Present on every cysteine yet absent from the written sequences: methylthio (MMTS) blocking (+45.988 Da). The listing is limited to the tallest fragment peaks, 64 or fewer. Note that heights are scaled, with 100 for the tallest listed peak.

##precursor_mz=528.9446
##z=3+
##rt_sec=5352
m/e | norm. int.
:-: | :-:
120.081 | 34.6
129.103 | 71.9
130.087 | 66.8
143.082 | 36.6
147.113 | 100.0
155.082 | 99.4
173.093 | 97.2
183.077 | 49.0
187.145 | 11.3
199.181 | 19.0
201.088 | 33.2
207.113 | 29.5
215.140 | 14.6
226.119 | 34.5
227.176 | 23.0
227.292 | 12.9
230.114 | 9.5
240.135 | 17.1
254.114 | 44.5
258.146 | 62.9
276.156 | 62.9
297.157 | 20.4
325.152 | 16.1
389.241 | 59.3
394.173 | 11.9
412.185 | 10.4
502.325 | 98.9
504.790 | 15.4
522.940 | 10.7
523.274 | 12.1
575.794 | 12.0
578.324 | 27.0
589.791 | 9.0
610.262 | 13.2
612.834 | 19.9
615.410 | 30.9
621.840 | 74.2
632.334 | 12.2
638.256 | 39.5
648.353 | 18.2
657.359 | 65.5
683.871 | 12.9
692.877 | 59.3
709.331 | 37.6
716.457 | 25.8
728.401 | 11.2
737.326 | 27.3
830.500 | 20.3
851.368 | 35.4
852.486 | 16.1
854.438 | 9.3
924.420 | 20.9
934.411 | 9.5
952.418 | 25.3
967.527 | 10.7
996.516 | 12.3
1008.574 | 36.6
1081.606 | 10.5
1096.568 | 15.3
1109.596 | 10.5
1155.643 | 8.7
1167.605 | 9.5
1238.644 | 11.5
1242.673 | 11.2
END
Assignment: none found

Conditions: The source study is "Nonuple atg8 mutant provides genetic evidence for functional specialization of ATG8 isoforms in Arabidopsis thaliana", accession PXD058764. Sample origin: Arabidopsis thaliana. Sample conditions: strain: Col-0; material: seedlings, 7-day-old; extract: streptavidin pull-down of biotinylated proteins, on-bead trypsin digest. The digestion used trypsin. Fragment spectra were generated by HCD and measured on Orbitrap Exploris 480.